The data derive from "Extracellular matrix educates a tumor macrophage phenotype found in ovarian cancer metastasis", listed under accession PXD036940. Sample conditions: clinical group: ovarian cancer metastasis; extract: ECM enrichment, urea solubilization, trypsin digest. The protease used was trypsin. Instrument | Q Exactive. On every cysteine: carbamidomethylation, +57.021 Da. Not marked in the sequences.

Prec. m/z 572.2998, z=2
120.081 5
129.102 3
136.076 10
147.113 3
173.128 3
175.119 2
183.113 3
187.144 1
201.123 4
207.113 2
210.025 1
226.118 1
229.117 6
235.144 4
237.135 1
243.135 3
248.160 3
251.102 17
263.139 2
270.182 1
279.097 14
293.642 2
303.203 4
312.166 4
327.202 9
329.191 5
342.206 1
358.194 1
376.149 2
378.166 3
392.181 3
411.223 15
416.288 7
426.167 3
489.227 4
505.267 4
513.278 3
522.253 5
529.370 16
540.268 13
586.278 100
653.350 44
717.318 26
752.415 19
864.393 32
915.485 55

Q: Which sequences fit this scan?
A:
- LDYVIEYTK, probability 99%

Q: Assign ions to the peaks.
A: y1-H2O (129.102); imm Y (136.076); y1 (147.113); a2 (201.123); b2 (229.117); y2 (248.160); internal DYV (378.166); b3 (392.181); y3 (411.223); internal YVIE (505.267); y4-H2O (522.253); y4 (540.268); y5 (653.350); y6 (752.415); y7 (915.485)